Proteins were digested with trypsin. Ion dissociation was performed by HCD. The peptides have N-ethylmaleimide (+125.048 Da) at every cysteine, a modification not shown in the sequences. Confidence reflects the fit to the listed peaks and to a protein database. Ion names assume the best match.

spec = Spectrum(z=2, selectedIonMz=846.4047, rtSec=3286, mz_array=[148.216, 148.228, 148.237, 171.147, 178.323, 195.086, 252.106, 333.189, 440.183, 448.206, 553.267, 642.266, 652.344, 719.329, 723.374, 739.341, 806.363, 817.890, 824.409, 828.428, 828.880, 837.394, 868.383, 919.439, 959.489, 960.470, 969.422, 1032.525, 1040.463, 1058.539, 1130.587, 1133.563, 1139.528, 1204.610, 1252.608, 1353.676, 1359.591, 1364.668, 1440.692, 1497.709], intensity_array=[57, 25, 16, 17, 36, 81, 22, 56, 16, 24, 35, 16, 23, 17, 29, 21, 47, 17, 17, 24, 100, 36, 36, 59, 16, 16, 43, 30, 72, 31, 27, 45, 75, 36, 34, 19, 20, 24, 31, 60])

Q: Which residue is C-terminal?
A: K, that is, lysine.

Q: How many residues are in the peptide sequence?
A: It contains 16 residues.

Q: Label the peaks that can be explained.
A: y2 333.189 | y7 868.383 | y8 969.422 | y9 1040.463 | y10 1139.528 | y11 1252.608 | y12 1353.676 | y13 1440.692 | y14 1497.709 | y15++ 817.890 | b2 195.086 | b3 252.106 | b5 440.183 | b6 553.267 | b7 652.344 | b8 723.374 | b9 824.409 | b14 1359.591 | precursor-H2O++ 837.394

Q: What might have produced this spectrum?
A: GHGSTIVATGTFDDWK
Chance of being right: 99%
Close rivals: none close

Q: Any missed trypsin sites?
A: Missed cleavages: none.

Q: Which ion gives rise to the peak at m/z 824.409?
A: At m/z 824.409: b9, corresponding to the first 9 residues (GHGSTIVAT), charge 1+.

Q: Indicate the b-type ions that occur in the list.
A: b2, b3, b5, b6, b7, b8, b9 and b14.

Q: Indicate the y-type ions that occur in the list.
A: y2, y7, y8, y9, y10, y11, y12, y13, y14 and y15.